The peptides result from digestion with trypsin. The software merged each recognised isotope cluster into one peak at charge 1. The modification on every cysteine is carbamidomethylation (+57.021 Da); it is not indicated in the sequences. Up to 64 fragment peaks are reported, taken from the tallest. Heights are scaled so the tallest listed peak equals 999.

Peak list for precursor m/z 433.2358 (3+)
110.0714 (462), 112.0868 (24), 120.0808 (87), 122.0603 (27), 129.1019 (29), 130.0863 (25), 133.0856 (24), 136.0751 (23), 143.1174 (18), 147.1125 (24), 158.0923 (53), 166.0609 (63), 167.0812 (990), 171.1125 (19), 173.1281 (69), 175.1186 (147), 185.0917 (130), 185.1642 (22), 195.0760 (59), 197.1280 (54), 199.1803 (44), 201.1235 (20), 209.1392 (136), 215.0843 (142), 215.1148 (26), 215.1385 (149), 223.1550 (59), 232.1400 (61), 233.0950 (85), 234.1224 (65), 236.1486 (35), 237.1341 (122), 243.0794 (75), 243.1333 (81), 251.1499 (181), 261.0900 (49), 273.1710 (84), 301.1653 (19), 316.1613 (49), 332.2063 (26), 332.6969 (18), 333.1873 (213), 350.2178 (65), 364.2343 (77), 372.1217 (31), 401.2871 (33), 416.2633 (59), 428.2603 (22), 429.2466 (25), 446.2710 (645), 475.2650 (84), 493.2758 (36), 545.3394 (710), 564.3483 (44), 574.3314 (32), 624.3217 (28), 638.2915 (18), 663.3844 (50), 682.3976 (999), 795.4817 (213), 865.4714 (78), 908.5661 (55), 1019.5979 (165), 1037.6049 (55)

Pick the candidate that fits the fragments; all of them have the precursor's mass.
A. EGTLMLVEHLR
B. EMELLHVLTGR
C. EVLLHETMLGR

EMELLHVLTGR, candidate B. Matched b and y fragment ions: 1 for A, 11 for B and 2 for C.

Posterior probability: 99%
Assigned peaks: 682.3976 y6 | 545.3394 y5 | 446.2710 y4 | 110.0714 immonium H | 795.4817 y7 | 333.1873 y3 | 251.1499 int LH | 1019.5979 y9-H2O | 215.1385 int LT | 175.1186 y1 | 209.1392 int HV-CO | 237.1341 int HV | 233.0950 a2 | 273.1710 y5^2+ | 243.1333 int EL | 364.2343 int LLH | 243.0794 b2-H2O | 350.2178 int LHV | 232.1400 y2 | 223.1550 int LH-CO | 1037.6049 y9 | 908.5661 y8 | 197.1280 int LT-H2O | 158.0923 y1-NH3 | 316.1613 y3-NH3 | 261.0900 b2 | 493.2758 int ELLH | 372.1217 b3-H2O | 215.1148 y2-NH3 | 429.2466 y4-NH3 | 112.0868 immonium R-NH3 | 428.2603 y4-H2O | 332.6969 y6-H2O^2+